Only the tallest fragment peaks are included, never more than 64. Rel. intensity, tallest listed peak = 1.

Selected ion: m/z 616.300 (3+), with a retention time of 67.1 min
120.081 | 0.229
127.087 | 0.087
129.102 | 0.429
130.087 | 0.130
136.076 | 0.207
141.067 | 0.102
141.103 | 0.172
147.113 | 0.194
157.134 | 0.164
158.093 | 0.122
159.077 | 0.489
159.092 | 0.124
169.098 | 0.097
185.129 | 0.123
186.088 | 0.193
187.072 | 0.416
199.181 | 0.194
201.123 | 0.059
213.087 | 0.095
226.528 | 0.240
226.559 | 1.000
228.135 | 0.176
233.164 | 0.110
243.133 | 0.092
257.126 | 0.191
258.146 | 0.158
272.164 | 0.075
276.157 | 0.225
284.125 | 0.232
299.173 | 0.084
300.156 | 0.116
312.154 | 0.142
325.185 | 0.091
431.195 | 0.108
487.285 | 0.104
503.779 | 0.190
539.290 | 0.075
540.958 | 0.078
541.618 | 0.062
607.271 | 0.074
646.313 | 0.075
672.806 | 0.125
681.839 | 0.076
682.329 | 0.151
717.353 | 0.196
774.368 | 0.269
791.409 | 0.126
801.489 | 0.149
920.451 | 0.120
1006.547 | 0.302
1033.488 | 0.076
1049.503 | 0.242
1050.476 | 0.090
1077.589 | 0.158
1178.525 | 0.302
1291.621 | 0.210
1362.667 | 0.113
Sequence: DALNAALEEEMLRDEK
Confidence: 99%
Other candidates: none
PTMs: none
Molecular formula: C76H127N21O30S
Calculated monoisotopic mass: 1845.8778 Da
Share of listed intensity explained: 42%
Bond coverage: 11 of 15
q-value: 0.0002
Neutral mass: 1845.878 Da
Stretches of unproven order: D1-A2, M11-D14
Fragment annotation:
120.081 | 0.229 unassigned
127.087 | 0.087 unassigned
129.102 | 0.429 y1-H2O
130.087 | 0.130 y1-NH3
136.076 | 0.207 unassigned
141.067 | 0.102 unassigned
141.103 | 0.172 unassigned
147.113 | 0.194 y1
157.134 | 0.164 unassigned
158.093 | 0.122 unassigned
159.077 | 0.489 a2
159.092 | 0.124 unassigned
169.098 | 0.097 unassigned
185.129 | 0.123 unassigned
186.088 | 0.193 unassigned
187.072 | 0.416 b2
199.181 | 0.194 unassigned
201.123 | 0.059 unassigned
213.087 | 0.095 unassigned
226.528 | 0.240 unassigned
226.559 | 1.000 unassigned
228.135 | 0.176 unassigned
233.164 | 0.110 unassigned
243.133 | 0.092 unassigned
257.126 | 0.191 internal NAA
258.146 | 0.158 y2-H2O
272.164 | 0.075 a3
276.157 | 0.225 y2
284.125 | 0.232 unassigned
299.173 | 0.084 internal ALN
300.156 | 0.116 b3
312.154 | 0.142 unassigned
325.185 | 0.091 unassigned
431.195 | 0.108 unassigned
487.285 | 0.104 unassigned
503.779 | 0.190 unassigned
539.290 | 0.075 unassigned
540.958 | 0.078 unassigned
541.618 | 0.062 unassigned
607.271 | 0.074 unassigned
646.313 | 0.075 y10++
672.806 | 0.125 unassigned
681.839 | 0.076 y11++
682.329 | 0.151 unassigned
717.353 | 0.196 y12++
774.368 | 0.269 y13++
791.409 | 0.126 y6
801.489 | 0.149 unassigned
920.451 | 0.120 y7
1006.547 | 0.302 unassigned
1033.488 | 0.076 unassigned
1049.503 | 0.242 y8
1050.476 | 0.090 unassigned
1077.589 | 0.158 unassigned
1178.525 | 0.302 y9
1291.621 | 0.210 y10
1362.667 | 0.113 y11

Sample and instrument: Taxon: Fomitopsis pinicola. Enzymatic digestion was performed using trypsin. Analysis was carried out on Orbitrap Exploris 480.